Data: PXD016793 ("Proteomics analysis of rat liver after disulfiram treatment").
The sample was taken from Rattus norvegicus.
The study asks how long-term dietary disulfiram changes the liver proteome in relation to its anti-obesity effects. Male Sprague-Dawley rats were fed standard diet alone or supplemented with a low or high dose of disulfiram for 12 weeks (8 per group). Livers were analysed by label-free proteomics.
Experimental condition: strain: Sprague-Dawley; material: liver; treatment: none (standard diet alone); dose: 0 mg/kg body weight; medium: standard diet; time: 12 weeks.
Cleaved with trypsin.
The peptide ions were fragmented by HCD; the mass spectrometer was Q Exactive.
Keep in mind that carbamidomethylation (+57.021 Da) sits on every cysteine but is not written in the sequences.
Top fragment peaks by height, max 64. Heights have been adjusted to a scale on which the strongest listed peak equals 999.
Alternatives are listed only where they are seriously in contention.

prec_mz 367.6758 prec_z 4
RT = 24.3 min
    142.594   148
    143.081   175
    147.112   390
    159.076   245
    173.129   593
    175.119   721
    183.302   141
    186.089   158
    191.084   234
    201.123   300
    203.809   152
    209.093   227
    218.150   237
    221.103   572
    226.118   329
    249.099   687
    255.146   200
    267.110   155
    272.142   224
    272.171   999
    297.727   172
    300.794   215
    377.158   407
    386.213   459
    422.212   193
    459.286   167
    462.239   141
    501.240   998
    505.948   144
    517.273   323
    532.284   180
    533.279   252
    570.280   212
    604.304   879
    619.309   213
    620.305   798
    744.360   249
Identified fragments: 175.12 -> y1 +R | 272.17 -> y2 +P | 386.21 -> y3 +N | 501.24 -> y4 +D | 744.36 -> y6 +DK | 267.11 -> b2 +EH | 255.15 -> y2-NH3 | 249.10 -> b2-H2O | 377.16 -> b3-H2O
Possible peptides:
1. EHQESLDKDNPR, probability 0.99
Chemical formula: C59H94N20O24; Explained intensity: 38%; Backbone bonds with an ion: 6 of 11; Species: Rattus norvegicus; Observed mass: 1466.674 Da; Order not fixed by the main ion series: E1-H2, Q3-L6, D7-K8